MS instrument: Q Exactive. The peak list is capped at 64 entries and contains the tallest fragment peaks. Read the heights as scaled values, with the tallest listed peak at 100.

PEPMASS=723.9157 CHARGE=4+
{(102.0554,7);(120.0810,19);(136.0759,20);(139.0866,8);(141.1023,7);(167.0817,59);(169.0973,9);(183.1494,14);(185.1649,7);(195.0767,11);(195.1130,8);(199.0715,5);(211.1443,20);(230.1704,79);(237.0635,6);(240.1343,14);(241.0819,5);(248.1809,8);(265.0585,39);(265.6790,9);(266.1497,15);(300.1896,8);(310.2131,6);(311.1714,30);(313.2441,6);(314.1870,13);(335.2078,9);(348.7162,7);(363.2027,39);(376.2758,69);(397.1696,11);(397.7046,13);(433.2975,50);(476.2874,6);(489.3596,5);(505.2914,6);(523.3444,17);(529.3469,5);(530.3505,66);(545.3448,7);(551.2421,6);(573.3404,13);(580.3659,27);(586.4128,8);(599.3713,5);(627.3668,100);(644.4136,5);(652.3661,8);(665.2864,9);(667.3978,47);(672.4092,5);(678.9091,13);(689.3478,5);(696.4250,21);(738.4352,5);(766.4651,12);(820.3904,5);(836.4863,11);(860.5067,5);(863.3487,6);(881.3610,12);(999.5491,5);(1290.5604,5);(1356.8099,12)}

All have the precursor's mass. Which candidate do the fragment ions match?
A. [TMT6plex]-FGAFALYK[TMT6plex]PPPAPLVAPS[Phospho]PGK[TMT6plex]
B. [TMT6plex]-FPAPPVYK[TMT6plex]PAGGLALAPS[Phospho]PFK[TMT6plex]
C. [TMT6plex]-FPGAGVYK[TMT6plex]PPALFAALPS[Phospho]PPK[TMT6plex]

Chosen: A ([TMT6plex]-FGAFALYK[TMT6plex]PPPAPLVAPS[Phospho]PGK[TMT6plex]). b and y ion matches: 10 for A, 3 for B and 1 for C.

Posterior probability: 0.99
Identified fragments: y1 = 376.28 | y2 = 433.30 | y3 = 530.35 | y3^2+ = 265.68 | y5^2+ = 397.70 | b4 = 652.37 | b6 = 836.49 | b7 = 999.55 | b8 = 1356.81 | b8^2+ = 678.91 | y4-H3PO4 = 599.37 | y4-H3PO4^2+ = 300.19 | y5-H3PO4 = 696.43 | y5-H3PO4^2+ = 348.72 | int(PPA) = 266.15 | int(PLV) = 310.21 | int(PPPA) = 363.20 | int(PPAPL) = 476.29 | int(PPPAPL) = 573.34 | F immonium = 120.08 | Y immonium = 136.08 | tag ion = 230.17